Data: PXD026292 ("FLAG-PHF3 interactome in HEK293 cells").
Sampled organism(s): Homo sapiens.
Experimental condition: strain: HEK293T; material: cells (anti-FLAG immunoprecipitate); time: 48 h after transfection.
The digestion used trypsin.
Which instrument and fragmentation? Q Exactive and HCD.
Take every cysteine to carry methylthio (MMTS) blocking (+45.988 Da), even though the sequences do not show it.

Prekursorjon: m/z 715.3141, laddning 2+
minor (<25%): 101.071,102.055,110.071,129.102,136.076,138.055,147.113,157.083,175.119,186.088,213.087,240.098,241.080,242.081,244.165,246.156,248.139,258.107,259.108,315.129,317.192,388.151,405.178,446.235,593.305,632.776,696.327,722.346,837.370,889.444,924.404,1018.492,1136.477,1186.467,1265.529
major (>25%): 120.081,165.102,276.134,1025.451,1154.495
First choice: FQETSDEFEAAR, 0.99
PTMs: none
Monoisotopic mass: 1428.6157 Da
Intensity explained: 78%
Backbone bonds with an ion: 10 of 11
Organism: Homo sapiens
Residues whose order the peaks leave open: F1-Q2
Fragment ions:
| m/z | ion |
|---|---|
| 120.081 | imm(F) |
| 276.134 | b2 |
| 1154.495 | y10 |
| 1025.451 | y9 |
| 259.108 | b2-NH3 |
| 924.404 | y8 |
| 722.346 | y6 |
| 175.119 | y1 |
| 1136.477 | y10-H2O |
| 593.305 | y5 |
| 317.192 | y3 |
| 837.370 | y7 |
| 632.776 | y11-H2O++ |
| 405.178 | b3 |
| 1265.529 | y11-NH3 |
| 258.107 | int. QE |
| 446.235 | y4 |
| 246.156 | y2 |
| 248.139 | a2 |
| 101.071 | imm(Q) |
| 388.151 | b3-NH3 |
| 102.055 | imm(E) |
| 240.098 | int. QE-H2O |